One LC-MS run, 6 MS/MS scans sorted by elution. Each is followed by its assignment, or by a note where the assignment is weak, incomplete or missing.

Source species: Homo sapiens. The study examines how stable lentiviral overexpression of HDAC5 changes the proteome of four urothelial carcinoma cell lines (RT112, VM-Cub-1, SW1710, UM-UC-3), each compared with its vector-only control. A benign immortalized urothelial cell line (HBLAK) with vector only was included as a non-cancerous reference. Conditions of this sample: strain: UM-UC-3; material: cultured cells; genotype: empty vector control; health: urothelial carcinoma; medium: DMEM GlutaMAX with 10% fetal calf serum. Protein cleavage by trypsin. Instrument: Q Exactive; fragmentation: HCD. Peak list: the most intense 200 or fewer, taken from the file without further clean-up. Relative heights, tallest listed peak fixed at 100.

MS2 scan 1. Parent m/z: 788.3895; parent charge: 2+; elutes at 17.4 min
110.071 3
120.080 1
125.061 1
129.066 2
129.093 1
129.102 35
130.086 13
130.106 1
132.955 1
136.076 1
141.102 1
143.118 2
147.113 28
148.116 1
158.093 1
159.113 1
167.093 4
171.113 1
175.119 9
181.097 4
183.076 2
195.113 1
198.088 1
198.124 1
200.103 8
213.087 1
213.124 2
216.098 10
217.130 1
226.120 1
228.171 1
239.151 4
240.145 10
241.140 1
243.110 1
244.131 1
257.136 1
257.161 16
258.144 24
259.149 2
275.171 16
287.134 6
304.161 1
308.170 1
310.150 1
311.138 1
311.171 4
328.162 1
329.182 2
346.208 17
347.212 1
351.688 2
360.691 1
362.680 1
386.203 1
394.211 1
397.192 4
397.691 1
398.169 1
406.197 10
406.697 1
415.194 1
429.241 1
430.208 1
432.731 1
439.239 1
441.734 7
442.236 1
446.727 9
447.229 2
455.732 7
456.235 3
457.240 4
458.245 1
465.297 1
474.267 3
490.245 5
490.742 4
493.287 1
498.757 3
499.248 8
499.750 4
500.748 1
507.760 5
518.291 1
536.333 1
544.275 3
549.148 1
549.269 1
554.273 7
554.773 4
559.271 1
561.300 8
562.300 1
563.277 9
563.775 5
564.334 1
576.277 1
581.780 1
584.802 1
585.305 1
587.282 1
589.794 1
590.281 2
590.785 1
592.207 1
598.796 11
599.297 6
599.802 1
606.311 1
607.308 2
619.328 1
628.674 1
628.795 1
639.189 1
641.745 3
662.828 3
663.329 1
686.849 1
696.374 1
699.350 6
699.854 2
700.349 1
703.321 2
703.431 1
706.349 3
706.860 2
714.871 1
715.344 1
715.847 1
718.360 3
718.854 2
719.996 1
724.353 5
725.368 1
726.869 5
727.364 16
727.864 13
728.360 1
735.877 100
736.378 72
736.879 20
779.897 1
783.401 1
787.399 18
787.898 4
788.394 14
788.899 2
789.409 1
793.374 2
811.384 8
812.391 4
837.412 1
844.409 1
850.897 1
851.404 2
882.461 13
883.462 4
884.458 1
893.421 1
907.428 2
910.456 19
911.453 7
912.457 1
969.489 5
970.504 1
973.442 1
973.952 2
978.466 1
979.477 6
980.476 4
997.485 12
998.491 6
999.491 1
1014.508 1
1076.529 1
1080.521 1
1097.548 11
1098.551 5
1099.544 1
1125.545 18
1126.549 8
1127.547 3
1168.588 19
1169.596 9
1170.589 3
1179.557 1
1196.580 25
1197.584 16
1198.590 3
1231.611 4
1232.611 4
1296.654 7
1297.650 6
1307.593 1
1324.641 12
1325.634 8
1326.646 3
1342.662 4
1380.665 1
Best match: (+57.02)-MRPGVAC(+57.02)SVSQAQK [0.65]; or M(+57.02)RPGVAC(+57.02)SVSQAQK [0.05]
The doubt is over which residue is modified.
Peak identities for the leading candidate: 129.102 y1-H2O+; 147.113 y1+; 258.144 y2-NH3+; 346.208 y3+; 257.161 y2-H2O+; 275.171 y2+; 788.394 precursor++; 130.086 y1-NH3+; 499.248 b4+; 561.300 y5+; 287.134 internal-SQA; 457.240 y4-NH3+; 1231.611 y12+; 1232.611 y12+ M+1; 544.275 y5-NH3+; 474.267 y4+; 259.149 y2-NH3+ M+1; 607.308 y12-H2O++; 329.182 y3-NH3+; 788.899 precursor++ M+1; 907.428 y8+; 715.847 b13++ M+1; 715.344 b13++; 978.466 y9+; 148.116 y1+ M+1; 415.194 b7++; 559.271 y11-NH3++; 130.106 y1-H2O+ M+1; 562.300 y5+ M+1; 347.212 y3+ M+1; 328.162 internal-QAQ; 386.203 internal-VSQA; 458.245 y4-NH3+ M+1

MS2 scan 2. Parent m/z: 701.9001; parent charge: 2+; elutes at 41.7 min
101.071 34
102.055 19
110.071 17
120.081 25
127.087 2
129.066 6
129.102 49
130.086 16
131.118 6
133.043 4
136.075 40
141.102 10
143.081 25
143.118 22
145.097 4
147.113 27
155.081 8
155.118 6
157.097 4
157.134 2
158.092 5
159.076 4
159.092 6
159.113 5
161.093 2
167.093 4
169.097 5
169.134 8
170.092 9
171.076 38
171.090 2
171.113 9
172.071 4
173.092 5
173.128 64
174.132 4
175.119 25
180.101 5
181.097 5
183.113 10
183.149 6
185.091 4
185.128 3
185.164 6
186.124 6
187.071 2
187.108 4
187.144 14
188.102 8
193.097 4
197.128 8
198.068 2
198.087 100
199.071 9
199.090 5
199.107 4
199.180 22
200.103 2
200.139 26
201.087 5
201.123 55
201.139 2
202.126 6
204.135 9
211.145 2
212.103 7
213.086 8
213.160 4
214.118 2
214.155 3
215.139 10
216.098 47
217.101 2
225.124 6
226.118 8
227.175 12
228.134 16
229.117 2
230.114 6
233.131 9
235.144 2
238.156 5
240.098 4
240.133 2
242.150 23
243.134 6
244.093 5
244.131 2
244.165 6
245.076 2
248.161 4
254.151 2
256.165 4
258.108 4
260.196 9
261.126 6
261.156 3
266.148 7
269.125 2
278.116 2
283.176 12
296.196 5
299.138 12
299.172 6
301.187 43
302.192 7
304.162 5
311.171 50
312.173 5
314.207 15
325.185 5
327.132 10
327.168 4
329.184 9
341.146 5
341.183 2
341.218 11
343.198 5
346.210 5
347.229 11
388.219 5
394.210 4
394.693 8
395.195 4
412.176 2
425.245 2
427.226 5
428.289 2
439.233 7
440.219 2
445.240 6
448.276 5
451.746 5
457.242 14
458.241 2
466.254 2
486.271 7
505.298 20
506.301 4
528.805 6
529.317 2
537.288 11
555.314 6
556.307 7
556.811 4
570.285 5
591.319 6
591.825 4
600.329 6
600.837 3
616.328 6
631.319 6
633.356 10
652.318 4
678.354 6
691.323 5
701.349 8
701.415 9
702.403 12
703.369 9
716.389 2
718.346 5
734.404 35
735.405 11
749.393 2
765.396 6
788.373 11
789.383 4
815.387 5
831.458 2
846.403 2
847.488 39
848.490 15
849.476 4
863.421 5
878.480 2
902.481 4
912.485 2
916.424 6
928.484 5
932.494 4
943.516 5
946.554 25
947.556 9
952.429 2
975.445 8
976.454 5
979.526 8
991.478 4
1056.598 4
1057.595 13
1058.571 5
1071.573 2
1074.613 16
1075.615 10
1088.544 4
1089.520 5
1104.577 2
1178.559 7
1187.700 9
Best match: (+57.02)-GTIQVITQGTSLK [0.70]
Peak identities: 198.087 b2-H2O+; 311.171 b3-H2O+; 129.102 y1-H2O+; 216.098 b2+; 301.187 a3+; 847.488 y8+; 734.404 y7+; 101.071 Q immonium; 147.113 y1+; 946.554 y9+; 505.298 y5+; 1074.613 y10+; 130.086 y1-NH3+; 848.490 y8+ M+1; 314.207 internal-VIT; 457.242 b4+; 1057.595 y10-NH3+; 347.229 y3+; 735.405 y7+ M+1; 341.218 internal-IQV; 633.356 y6+; 1075.615 y10+ M+1; 947.556 y9+ M+1; 260.196 y2+; 1187.700 y11+; 329.184 b3+; 188.102 a2+; 302.192 a3+ M+1; 439.233 b4-H2O+; 556.307 b5+; 616.328 y6-NH3+; 528.805 y10-H2O++; 448.276 y4+; 325.185 internal-TIQ-H2O; 199.090 b2-H2O+ M+1; 296.196 internal-VIT-H2O; 312.173 b3-H2O+ M+1; 343.198 internal-TIQ; 506.301 y5+ M+1; 1056.598 y10-H2O+; 716.389 y7-H2O+; 458.241 b4+ M+1; 217.101 b2+ M+1

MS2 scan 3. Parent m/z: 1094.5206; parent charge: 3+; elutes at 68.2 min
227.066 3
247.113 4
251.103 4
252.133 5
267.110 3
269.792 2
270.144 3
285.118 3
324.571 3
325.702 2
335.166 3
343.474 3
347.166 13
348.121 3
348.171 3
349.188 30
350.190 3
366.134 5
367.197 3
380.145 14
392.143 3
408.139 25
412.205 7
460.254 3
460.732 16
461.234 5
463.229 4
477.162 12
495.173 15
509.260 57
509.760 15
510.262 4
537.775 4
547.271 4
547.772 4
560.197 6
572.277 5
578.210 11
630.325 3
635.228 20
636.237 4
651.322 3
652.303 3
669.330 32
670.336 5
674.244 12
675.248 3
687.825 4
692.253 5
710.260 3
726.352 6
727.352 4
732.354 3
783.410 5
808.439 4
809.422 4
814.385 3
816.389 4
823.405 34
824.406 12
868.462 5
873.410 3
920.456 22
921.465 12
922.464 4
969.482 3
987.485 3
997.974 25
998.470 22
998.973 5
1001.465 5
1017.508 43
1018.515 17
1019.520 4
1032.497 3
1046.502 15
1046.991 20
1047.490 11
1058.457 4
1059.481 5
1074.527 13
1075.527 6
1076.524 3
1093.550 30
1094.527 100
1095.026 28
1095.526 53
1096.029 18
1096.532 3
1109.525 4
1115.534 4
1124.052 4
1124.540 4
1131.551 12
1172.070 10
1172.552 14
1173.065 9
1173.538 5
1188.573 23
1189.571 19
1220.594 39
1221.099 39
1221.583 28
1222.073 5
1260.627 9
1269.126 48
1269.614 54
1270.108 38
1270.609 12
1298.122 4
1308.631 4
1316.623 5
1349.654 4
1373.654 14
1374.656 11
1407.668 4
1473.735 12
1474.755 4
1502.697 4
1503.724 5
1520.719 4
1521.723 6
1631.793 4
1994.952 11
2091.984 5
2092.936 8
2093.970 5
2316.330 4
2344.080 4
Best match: unassigned

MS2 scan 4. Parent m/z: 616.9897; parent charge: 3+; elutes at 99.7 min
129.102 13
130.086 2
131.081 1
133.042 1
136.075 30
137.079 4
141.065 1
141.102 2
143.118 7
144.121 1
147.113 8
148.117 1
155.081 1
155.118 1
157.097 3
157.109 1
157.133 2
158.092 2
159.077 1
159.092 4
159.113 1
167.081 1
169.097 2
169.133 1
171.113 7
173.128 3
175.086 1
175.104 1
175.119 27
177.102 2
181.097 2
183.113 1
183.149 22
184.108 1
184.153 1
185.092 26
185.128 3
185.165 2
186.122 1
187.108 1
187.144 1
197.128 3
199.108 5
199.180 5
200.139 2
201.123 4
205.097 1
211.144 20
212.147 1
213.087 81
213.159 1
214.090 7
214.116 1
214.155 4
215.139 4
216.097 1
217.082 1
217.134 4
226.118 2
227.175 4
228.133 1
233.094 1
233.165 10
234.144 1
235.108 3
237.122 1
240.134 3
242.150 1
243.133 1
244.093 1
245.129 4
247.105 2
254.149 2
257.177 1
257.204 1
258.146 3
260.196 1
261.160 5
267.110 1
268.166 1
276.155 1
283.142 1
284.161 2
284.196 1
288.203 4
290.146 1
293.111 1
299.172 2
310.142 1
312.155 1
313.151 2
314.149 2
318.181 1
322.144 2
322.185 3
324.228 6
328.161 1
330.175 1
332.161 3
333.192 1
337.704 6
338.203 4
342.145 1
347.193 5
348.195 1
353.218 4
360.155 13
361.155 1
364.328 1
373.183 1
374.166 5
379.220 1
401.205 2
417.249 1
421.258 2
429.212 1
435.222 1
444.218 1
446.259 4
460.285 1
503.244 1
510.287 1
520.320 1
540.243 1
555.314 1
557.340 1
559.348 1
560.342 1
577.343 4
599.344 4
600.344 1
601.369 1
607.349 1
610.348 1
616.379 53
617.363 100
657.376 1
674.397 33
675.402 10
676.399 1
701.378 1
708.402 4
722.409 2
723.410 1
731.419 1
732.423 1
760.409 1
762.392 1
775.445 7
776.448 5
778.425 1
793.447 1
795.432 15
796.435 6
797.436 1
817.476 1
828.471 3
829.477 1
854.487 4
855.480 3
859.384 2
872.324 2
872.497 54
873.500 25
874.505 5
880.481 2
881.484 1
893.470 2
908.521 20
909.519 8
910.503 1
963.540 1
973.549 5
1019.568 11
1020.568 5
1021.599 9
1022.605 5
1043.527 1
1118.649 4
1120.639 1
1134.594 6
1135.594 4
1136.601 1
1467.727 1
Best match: IGQFGVGFYSAYLVAEK [0.90]
Monoisotopic mass: 1847.9458 Da
Intensity explained: 11%
Peak identities: 136.075 Y immonium; 129.102 y1-H2O+; 147.113 y1+; 171.113 b2+; 143.118 a2+; 347.193 y3+; 446.259 y4+; 137.079 Y immonium M+1; 258.146 y2-H2O+; 722.409 y6+; 299.172 b3+; 880.481 y8+; 130.086 y1-NH3+; 559.348 y5+; 144.121 a2+ M+1; 793.447 y7+; 723.410 y6+ M+1; 276.155 y2+; 429.212 b4-NH3+; 881.484 y8+ M+1; 348.195 y3+ M+1; 148.117 y1+ M+1

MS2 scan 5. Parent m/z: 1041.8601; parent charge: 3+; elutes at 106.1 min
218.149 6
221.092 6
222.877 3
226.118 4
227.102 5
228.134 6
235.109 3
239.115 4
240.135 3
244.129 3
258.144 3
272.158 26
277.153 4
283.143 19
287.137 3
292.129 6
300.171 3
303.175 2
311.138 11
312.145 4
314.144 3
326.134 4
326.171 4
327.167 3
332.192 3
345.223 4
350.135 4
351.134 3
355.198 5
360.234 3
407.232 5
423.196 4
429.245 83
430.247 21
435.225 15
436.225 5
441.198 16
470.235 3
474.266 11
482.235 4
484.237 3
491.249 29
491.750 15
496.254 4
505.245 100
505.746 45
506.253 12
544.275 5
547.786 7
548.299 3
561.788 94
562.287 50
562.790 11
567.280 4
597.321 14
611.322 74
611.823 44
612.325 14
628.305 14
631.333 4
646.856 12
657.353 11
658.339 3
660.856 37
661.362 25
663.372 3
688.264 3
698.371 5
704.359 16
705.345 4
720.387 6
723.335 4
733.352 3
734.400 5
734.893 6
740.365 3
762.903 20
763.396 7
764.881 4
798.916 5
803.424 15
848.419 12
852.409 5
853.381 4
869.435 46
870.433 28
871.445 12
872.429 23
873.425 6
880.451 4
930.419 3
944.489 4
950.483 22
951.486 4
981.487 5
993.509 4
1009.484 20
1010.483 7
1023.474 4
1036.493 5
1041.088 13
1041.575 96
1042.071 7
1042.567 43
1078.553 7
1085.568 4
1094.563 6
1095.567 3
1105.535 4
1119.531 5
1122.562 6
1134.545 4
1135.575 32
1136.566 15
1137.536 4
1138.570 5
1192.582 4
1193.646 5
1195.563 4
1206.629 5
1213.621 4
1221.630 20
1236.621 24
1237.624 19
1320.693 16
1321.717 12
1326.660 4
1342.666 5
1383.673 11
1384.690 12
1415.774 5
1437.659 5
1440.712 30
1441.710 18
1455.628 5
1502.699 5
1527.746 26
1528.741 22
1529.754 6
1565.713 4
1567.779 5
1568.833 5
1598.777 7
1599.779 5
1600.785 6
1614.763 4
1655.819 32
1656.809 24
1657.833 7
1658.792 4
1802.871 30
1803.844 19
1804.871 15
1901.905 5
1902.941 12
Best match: (+43.01)-ATEQRPFHLVVFGASGFTGQFVTEEVAR [0.35]
Peak identities: 1655.819 y16+; 1135.575 y10+; 1440.712 y13+; 1802.871 y17+; 1527.746 y14+; 1656.809 y16+ M+1; 1236.621 y11+; 950.483 y8+; 1528.741 y14+ M+1; 1237.624 y11+ M+1; 1441.710 y13+ M+1; 704.359 y6+; 803.424 y7+; 1321.717 b11+; 1383.673 y12+; 474.266 y4+; 1598.777 y15+; 1078.553 y9+; 734.893 b12++; 1600.785 y15+ M+2; 1529.754 y14+ M+2; 292.129 internal-SGF; 1599.779 y15+ M+1; 798.916 b14++; 951.486 y8+ M+1; 944.489 b17++; 345.223 y3+; 287.137 internal-TGQ

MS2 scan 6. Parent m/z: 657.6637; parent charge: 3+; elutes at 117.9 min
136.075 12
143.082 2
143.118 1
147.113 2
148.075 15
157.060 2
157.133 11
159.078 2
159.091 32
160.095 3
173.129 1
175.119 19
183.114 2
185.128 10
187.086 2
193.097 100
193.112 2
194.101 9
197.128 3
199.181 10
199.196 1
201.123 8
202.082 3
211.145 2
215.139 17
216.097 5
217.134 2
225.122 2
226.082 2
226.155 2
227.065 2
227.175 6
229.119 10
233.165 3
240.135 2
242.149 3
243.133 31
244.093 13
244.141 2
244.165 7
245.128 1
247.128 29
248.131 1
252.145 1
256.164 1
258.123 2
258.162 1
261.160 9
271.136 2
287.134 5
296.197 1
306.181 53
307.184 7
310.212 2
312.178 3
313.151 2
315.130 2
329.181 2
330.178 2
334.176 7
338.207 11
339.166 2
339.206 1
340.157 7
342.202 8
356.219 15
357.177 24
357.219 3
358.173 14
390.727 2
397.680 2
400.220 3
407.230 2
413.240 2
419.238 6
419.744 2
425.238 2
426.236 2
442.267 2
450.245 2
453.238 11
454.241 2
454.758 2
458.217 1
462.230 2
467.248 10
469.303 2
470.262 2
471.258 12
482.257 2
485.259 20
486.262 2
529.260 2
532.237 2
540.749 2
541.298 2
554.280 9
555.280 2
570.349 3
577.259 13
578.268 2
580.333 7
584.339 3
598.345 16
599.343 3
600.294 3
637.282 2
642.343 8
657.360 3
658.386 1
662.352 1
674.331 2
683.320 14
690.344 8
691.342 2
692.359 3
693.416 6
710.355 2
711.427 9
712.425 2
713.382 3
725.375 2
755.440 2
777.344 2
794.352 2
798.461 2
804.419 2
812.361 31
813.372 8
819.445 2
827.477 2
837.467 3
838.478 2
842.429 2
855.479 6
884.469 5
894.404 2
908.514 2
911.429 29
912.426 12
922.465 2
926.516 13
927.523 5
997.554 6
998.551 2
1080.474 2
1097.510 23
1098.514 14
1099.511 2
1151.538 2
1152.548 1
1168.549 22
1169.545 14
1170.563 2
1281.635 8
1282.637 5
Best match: (+57.02)-YLQDLLAWVEENQHR [0.75]
Peak identities: 193.097 a1+; 306.181 a2+; 159.091 W immonium; 812.361 y6+; 911.429 y7+; 357.177 internal-LQD; 1097.510 y8+; 1168.549 y9+; 175.119 y1+; 1098.514 y8+ M+1; 1169.545 y9+ M+1; 683.320 y5+; 244.093 internal-QD; 577.259 b4+; 912.426 y7+ M+1; 136.075 Y immonium; 157.133 internal-LA-CO; 229.119 internal-DL; 185.128 internal-LA; 199.181 internal-LL-CO; 554.280 y4+; 194.101 a1+ M+1; 201.123 internal-DL-CO; 1281.635 y10+; 342.202 internal-DLL; 690.344 b5+; 813.372 y6+ M+1; 307.184 a2+ M+1; 334.176 b2+; 227.175 internal-LL; 216.097 internal-QD-CO; 1282.637 y10+ M+1; 242.149 internal-LQ; 312.178 y2+; 160.095 W immonium M+1; 1099.511 y8+ M+2; 258.123 internal-AW; 413.240 internal-DLLA; 578.268 b4+ M+1; 462.230 b3+; 555.280 y4+ M+1; 540.749 y8-NH3++; 397.680 y6-H2O++; 1080.474 y8-NH3+; 894.404 y7-NH3+; 691.342 b5+ M+1; 470.262 internal-LQDL; 794.352 y6-H2O+; 662.352 a5+